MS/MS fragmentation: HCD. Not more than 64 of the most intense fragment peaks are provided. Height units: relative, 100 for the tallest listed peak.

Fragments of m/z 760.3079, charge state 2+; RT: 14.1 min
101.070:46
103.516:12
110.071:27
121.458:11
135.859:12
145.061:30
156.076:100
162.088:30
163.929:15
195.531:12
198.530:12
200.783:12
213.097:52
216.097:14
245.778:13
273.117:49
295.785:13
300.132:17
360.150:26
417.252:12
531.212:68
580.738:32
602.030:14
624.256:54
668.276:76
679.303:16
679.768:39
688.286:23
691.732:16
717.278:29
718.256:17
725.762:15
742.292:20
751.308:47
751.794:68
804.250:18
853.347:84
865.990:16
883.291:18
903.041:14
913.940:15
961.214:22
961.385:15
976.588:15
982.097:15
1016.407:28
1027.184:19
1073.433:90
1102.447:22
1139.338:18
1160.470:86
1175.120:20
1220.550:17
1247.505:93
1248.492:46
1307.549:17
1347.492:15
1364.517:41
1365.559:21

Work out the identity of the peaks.
101.070 imm(Q); 110.071 imm(H); 145.061 b2; 156.076 y1; 213.097 y2; 216.097 internal-QS; 273.117 b3; 300.132 y3; 360.150 b4; 531.212 y6; 580.738 y12^2; 624.256 y13^2; 668.276 y7; 679.768 y14-NH3^2; 688.286 y14^2; 751.308 precursor-H2O^2; 751.794 precursor-NH3^2; 853.347 y9; 1016.407 y10; 1073.433 y11; 1160.470 y12; 1247.505 y13; 1307.549 b14

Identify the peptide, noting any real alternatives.
#1 SGQSSGYGQHGSSSGH (prob. 0.99)

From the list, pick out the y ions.
y1, y2, y3, y6, y7, y9, y10, y11, y12, y13 and y14.